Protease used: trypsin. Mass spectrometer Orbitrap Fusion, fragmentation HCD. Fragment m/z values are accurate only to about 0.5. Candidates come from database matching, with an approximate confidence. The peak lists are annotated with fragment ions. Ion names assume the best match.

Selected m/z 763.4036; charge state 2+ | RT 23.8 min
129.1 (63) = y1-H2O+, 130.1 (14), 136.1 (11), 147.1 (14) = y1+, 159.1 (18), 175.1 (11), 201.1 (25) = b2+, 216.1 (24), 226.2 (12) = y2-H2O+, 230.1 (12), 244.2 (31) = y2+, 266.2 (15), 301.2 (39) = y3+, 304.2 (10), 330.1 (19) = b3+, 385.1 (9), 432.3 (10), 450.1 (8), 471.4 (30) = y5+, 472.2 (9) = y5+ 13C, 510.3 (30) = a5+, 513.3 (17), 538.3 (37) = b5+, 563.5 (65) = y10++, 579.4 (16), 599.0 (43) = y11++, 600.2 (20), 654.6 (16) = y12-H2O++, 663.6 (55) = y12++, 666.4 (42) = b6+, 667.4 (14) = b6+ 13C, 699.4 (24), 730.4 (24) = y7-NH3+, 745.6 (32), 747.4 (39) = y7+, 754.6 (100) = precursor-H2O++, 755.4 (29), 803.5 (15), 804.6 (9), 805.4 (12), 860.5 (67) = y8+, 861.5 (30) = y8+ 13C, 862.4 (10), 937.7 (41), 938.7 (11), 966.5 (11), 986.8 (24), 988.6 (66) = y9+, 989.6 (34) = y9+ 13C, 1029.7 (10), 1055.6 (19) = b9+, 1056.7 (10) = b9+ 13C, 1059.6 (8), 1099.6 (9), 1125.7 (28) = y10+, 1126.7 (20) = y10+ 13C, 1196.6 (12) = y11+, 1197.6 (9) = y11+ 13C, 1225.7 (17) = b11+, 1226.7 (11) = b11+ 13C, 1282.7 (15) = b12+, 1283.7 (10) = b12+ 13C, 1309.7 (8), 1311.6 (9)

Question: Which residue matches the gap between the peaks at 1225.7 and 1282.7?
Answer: That is a gap of 57.0, so it matches glycine (G) (residue mass 57.0).

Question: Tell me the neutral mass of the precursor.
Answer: 1524.793 Da, where the mass equals 2 times (m/z − 1.00728).

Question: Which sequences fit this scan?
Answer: AEEAHKIFEGLGPK - firm

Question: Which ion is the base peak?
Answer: That peak, m/z 754.6, is precursor-H2O++: the whole peptide after loss of water.

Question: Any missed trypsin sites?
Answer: After K6; 1 in total.

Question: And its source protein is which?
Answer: Nuclear receptor corepressor 1 (Ncor1, Q60974), residues 247 to 260.